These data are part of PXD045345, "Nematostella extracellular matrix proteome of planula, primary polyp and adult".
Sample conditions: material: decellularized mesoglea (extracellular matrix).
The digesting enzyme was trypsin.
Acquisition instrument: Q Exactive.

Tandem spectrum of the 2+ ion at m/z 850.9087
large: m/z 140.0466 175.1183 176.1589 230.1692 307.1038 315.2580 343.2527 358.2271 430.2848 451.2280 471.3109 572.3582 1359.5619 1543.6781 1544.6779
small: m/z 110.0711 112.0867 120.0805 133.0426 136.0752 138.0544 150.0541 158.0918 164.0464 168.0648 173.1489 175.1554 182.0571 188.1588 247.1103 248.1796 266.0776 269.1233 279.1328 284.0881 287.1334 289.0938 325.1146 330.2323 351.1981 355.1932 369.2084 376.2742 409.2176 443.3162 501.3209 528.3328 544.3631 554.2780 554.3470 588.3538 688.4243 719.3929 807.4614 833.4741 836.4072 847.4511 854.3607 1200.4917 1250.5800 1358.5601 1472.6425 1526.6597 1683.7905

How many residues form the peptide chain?
14 residues in total.

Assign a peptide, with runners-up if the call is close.
[+229.1629]-ISASMQGSGSDFER
Match confidence: secure

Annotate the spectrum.
175.1183 = y1 +R | 451.2280 = y3 +FE | 854.3607 = y8 | 1200.4917 = y11 +SMQ | 1358.5601 = y13 +SA | 343.2527 = b1 +[+229.1629]-I | 430.2848 = b2 +S | 501.3209 = b3 +A | 588.3538 = b4 +S | 719.3929 = b5 +M | 847.4511 = b6 +Q | 1250.5800 = b11 | 158.0918 = y1-17 | 287.1334 = y2-17 | 315.2580 = a1 | 112.0867 = imm. R-17 | 120.0805 = imm. F | 230.1692 = tag ion

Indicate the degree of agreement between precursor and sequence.
The calculated m/z equals 850.9092; accordingly, the error equals -0.6 ppm.